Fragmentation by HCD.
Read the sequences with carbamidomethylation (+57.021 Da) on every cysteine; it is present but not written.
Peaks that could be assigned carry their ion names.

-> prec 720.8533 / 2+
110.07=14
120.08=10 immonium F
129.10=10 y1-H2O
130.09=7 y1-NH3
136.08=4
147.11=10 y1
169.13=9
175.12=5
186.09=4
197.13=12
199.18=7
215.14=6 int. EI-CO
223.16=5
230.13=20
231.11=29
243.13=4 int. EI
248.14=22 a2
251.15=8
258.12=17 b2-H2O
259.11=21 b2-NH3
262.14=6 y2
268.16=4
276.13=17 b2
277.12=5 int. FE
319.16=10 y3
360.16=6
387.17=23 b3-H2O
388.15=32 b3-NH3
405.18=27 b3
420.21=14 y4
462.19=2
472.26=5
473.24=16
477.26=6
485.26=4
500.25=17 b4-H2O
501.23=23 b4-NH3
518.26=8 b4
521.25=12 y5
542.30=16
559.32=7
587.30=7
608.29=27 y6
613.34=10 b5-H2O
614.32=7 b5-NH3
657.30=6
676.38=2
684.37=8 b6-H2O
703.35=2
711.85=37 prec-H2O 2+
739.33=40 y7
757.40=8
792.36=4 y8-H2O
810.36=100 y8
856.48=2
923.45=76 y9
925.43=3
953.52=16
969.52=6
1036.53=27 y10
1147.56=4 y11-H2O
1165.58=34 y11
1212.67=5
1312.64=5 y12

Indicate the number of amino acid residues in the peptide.
A total of 13 residues.

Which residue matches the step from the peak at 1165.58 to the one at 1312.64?
The difference is 147.06, which corresponds to phenylalanine (F), residue mass 147.07.

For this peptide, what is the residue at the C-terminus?
Lysine, symbol K.

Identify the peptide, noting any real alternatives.
QFEIIAMSTTGDK
Chance of being right: 99%
Other candidates: none

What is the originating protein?
Porphobilinogen deaminase (HMBS, P08397), residues 50 to 62.

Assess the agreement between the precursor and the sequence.
Against the calculated m/z of 720.8556, the error is -3.2 ppm.

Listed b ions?
b2, b3 and b4.

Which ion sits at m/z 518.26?
Ion: b4. m/z: 518.26. Corresponds to the first 4 residues (QFEI), charge 1+.